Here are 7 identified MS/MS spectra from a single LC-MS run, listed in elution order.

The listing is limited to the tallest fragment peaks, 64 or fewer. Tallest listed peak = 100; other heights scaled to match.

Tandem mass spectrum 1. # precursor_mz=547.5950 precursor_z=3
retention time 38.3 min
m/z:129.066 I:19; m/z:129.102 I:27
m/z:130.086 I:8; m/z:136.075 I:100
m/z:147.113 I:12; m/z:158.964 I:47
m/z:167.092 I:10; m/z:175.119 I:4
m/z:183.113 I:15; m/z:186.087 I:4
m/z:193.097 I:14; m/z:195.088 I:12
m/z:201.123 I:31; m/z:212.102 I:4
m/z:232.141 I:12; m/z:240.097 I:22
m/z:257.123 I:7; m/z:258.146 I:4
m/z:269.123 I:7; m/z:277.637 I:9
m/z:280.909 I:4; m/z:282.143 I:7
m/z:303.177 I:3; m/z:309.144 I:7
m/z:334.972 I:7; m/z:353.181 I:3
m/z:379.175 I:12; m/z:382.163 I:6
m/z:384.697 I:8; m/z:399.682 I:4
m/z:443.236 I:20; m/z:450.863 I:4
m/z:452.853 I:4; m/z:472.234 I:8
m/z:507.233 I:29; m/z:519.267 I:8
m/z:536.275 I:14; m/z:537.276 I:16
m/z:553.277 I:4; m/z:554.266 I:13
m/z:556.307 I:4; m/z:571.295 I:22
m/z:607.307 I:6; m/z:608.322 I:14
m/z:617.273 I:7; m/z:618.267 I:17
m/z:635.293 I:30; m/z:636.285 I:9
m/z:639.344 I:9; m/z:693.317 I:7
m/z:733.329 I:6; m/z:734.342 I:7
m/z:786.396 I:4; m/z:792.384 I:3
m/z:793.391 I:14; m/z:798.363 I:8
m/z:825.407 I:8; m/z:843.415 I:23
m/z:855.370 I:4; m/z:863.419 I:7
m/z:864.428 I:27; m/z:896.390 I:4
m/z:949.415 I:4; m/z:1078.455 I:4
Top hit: KEQLGTEGYQQM[Oxidation]GR [confident]
Ions assigned: 136.075 [immonium Y], 635.293 [y5], 507.233 [y4], 843.415 [b8], 571.295 [y5-CH4SO], 443.236 [y4-CH4SO], 618.267 [y5-NH3], 232.141 [y2], 379.175 [y3], 639.344 [b6-H2O], 825.407 [b8-H2O], 798.363 [y6], 384.697 [b7-H2O++], 855.370 [y7], 258.146 [b2], 399.682 [y6++], 556.307 [b5], 175.119 [y1], 786.396 [b7]

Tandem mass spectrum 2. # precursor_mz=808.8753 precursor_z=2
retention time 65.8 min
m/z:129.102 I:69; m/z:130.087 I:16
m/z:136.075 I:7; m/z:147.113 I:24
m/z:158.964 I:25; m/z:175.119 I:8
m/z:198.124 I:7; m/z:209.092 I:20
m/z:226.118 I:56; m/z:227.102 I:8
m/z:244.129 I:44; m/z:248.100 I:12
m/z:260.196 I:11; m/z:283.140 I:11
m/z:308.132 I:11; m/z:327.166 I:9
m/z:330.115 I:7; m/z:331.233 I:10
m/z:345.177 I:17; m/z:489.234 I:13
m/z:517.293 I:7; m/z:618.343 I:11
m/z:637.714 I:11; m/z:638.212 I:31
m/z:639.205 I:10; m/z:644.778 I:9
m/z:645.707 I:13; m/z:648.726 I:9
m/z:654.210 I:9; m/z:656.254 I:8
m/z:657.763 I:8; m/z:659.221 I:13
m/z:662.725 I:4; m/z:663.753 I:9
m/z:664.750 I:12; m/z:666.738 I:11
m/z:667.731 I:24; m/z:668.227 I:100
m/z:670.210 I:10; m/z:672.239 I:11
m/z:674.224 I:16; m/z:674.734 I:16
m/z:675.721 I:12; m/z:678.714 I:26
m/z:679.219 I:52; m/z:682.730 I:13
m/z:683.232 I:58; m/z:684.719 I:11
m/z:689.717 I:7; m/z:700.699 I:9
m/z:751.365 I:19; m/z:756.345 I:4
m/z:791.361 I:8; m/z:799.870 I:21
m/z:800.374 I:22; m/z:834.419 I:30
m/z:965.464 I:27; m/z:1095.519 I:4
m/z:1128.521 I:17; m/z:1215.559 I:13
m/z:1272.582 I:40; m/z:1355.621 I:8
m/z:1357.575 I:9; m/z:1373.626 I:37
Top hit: DKTGSYMSETGEAIK [confident]
Ions assigned: 129.102 [y1-H2O], 226.118 [b2-H2O], 244.129 [b2], 1272.582 [y12], 1373.626 [y13], 834.419 [y8], 965.464 [y9], 147.113 [y1], 800.374 [precursor-NH3++], 799.870 [precursor-H2O++], 751.365 [y14++], 1128.521 [y10], 345.177 [b3], 130.087 [y1-NH3], 1215.559 [y11], 489.234 [b5], 260.196 [y2], 618.343 [y6], 331.233 [y3], 327.166 [b3-H2O], 1357.575 [b13], 1355.621 [y13-H2O], 227.102 [b2-NH3], 517.293 [y5], 136.075 [immonium Y]

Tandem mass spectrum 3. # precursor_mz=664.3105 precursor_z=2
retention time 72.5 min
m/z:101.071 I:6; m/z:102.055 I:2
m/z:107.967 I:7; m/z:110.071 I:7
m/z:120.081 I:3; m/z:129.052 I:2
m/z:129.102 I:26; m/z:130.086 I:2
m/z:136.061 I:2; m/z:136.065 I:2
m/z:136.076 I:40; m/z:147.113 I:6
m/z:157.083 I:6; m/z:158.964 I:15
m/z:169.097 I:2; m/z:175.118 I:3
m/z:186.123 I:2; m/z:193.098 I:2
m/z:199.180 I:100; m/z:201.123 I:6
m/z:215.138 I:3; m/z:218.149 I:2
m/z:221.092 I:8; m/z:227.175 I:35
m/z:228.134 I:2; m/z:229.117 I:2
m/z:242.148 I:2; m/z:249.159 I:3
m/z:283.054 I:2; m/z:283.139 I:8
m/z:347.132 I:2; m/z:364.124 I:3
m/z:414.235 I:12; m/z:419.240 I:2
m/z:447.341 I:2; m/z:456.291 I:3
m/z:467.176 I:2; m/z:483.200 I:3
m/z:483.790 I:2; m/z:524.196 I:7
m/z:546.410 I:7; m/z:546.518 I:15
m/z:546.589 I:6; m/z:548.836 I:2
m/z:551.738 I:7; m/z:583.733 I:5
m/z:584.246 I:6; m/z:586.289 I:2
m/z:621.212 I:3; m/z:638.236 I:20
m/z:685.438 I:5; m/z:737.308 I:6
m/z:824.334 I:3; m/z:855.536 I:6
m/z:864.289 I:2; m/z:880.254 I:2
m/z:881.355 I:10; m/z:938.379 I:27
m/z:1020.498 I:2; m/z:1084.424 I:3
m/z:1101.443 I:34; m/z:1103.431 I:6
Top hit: IIYGGSVNGGNC[+45.9877]K [fairly confident]
Ions assigned: 199.180 [a2], 136.076 [immonium Y], 227.175 [b2], 1101.443 [y11], 938.379 [y10], 129.102 [y1-H2O], 638.236 [y6], 881.355 [y9], 221.092 [int YG], 524.196 [y5], 737.308 [y7], 147.113 [y1], 1084.424 [y11-NH3], 824.334 [y8], 621.212 [y6-NH3], 130.086 [y1-NH3], 193.098 [int YG-CO], 467.176 [y4]

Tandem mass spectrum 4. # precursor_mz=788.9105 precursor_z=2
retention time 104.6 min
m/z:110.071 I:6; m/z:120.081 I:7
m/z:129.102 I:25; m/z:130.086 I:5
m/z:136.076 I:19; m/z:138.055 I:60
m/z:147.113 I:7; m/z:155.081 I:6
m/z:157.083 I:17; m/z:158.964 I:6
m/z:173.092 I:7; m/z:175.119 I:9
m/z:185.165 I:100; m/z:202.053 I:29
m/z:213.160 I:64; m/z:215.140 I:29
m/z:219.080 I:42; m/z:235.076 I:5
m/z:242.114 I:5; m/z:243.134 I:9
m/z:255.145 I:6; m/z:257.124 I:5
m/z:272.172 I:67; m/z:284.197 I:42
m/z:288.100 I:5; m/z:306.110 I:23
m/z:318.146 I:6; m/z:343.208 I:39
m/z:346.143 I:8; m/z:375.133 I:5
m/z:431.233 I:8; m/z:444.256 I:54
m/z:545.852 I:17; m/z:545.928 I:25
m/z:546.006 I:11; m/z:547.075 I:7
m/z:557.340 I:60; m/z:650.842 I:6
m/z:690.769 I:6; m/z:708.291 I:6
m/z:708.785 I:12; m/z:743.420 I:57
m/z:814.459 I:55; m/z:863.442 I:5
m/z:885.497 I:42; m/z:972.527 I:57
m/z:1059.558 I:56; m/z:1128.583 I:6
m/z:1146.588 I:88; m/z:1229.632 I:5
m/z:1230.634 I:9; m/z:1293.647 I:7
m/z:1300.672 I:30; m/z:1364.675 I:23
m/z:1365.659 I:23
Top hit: IVAM[Oxidation]SSSAAWLTAPR [confident]
Ions assigned: 185.165 [a2], 1146.588 [y11], 272.172 [y2], 213.160 [b2], 557.340 [y5], 972.527 [y9], 743.420 [y6], 1059.558 [y10], 814.459 [y7], 444.256 [y4], 885.497 [y8], 219.080 [int AM[Oxidation]], 284.197 [b3], 343.208 [y3], 1300.672 [y13-CH4SO], 215.140 [int LT], 1364.675 [y13], 306.110 [int AM[Oxidation]S], 175.119 [y1], 431.233 [b4], 173.092 [int TA], 1128.583 [y11-H2O], 155.081 [int TA-H2O], 255.145 [y2-NH3], 318.146 [int VAM[Oxidation]], 288.100 [int AM[Oxidation]S-H2O], 1229.632 [y12-CH4SO], 235.076 [int M[Oxidation]S]

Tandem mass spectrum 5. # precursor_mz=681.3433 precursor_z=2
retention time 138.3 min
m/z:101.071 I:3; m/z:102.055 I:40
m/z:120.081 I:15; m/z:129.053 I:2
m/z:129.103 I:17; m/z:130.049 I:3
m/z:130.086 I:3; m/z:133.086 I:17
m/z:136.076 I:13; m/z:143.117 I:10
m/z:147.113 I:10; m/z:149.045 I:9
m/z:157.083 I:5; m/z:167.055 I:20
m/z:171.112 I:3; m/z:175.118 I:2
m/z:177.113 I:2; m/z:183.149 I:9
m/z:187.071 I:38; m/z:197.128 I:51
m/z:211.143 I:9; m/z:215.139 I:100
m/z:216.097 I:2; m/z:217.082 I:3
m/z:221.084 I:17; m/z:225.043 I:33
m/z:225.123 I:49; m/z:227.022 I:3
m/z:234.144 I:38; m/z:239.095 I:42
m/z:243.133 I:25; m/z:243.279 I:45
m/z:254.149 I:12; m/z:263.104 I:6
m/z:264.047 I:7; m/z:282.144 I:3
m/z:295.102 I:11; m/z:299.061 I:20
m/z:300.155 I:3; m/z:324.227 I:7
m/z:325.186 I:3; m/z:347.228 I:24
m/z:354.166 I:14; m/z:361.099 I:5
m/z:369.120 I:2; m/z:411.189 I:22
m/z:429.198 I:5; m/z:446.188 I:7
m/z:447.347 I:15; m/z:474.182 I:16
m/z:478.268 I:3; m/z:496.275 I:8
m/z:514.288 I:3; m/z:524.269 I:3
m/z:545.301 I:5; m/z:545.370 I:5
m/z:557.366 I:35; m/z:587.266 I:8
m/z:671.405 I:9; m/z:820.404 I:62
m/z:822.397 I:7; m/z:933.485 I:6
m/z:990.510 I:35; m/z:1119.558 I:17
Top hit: ELEGIC[+45.9877]NPIISK [fairly confident]
Ions assigned: 215.139 [a2], 820.404 [y7], 225.123 [b2-H2O], 102.055 [a1], 187.071 [int EG], 234.144 [y2], 557.366 [y5], 990.510 [y9], 243.133 [b2], 347.228 [y3], 411.189 [b4-H2O], 129.103 [y1-H2O], 1119.558 [y10], 474.182 [int IC[+45.9877]NP], 354.166 [b3-H2O], 143.117 [int GI-CO], 147.113 [y1], 671.405 [y6], 211.143 [int PI], 183.149 [int PI-CO], 264.047 [int C[+45.9877]N], 324.227 [int PII], 933.485 [y8], 361.099 [int C[+45.9877]NP], 429.198 [b4], 325.186 [int NPI], 282.144 [int LEG-H2O], 300.155 [int LEG], 524.269 [b5-H2O], 130.086 [y1-NH3], 171.112 [int GI]

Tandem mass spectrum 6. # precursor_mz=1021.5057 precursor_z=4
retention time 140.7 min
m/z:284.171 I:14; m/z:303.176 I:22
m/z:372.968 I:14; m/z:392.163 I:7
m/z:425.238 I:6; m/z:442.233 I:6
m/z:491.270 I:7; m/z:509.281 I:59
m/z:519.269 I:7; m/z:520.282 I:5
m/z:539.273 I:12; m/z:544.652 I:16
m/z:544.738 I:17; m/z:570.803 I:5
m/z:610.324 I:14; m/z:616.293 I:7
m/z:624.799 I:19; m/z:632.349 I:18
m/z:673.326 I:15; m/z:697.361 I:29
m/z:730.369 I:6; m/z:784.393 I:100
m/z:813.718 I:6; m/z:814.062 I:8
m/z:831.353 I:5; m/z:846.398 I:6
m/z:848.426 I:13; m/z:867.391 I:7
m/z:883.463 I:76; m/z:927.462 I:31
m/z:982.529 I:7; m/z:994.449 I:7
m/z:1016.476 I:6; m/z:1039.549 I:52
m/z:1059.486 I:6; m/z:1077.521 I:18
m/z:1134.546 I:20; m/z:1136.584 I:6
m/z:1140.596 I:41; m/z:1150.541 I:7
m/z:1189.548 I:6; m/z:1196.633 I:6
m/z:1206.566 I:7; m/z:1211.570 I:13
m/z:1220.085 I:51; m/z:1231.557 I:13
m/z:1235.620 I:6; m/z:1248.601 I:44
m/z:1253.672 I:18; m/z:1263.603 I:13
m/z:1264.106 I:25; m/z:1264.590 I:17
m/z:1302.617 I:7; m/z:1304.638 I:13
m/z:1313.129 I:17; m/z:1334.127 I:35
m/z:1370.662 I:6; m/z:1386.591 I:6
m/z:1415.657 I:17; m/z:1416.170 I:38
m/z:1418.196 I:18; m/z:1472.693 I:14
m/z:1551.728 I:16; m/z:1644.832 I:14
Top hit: GNPIHLTDTQGNPIVDLTDEHGNPMYLTGVVSSTPQHK [confident]
Ions assigned: 784.393 [y7], 883.463 [y8], 509.281 [y4], 1039.549 [y10], 1220.085 [b23++], 1248.601 [b12], 1140.596 [y11], 1416.170 [b26++ 13C], 1334.127 [b25++], 697.361 [y6], 1264.106 [y23++ 13C], 1134.546 [b11], 624.799 [b12++], 632.349 [b6], 1418.196 [y26++], 1077.521 [b10], 1253.672 [y12], 1415.657 [b26++], 1313.129 [y24++], 673.326 [b13++], 1644.832 [y15], 284.171 [y2], 610.324 [y5], 1263.603 [y23++], 848.426 [b8], 1231.557 [b12-NH3], 1304.638 [y36+++], 1211.570 [b23-NH3++], 539.273 [b10++], 491.270 [y4-H2O], 616.293 [b12-NH3++], 982.529 [y9], 392.163 [int PMY], 519.269 [b5], 442.233 [y8++], 425.238 [int PIVD], 813.718 [b23+++], 570.803 [y11++], 520.282 [y10++]

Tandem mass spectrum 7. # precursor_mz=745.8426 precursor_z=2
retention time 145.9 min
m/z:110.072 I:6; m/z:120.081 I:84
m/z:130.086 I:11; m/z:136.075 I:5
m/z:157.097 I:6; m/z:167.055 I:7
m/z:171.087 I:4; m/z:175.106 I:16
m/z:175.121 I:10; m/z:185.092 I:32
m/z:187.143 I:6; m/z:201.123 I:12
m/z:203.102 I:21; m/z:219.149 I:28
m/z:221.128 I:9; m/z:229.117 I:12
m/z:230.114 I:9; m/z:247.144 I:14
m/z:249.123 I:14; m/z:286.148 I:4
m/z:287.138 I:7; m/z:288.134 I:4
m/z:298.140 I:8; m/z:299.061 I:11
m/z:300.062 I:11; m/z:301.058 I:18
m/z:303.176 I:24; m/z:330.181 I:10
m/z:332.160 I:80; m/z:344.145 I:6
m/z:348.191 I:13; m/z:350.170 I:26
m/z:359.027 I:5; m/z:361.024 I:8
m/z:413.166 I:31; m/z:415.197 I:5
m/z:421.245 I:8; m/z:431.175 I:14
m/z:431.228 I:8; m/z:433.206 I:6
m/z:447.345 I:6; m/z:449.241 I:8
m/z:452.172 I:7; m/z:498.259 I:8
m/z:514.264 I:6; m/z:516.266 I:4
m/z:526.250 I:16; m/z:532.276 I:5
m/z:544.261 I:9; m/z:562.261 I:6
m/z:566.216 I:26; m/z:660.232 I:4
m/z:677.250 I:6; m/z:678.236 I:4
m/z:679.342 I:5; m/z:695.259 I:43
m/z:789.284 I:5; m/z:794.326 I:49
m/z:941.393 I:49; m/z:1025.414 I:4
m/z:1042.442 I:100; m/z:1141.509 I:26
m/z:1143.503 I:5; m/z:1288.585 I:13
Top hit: TTFVTFVENGC[+45.9877]AR [fairly confident]
Ions assigned: 1042.442 [y9], 120.081 [immonium F], 332.160 [b3-H2O], 941.393 [y8], 794.326 [y7], 695.259 [y6], 185.092 [b2-H2O], 219.149 [int FV-CO], 566.216 [y5], 350.170 [b3], 1141.509 [y10], 203.102 [b2], 175.106 [a2], 249.123 [int TF], 247.144 [int FV], 1288.585 [y11], 348.191 [int TFV], 229.117 [int VE], 201.123 [int VT], 175.121 [y1], 330.181 [int TFV-H2O], 221.128 [int TF-CO], 431.228 [b4-H2O], 421.245 [a4], 449.241 [b4], 452.172 [y4], 677.250 [y6-H2O], 679.342 [b6-H2O], 532.276 [b5-H2O], 678.236 [y6-NH3], 1025.414 [y9-NH3]

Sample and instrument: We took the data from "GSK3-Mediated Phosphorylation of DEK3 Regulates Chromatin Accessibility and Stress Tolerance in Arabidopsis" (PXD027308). The analysed material came from Arabidopsis thaliana. The peptides result from digestion with trypsin. Instrument used: Q Exactive. Fragmentation used: HCD.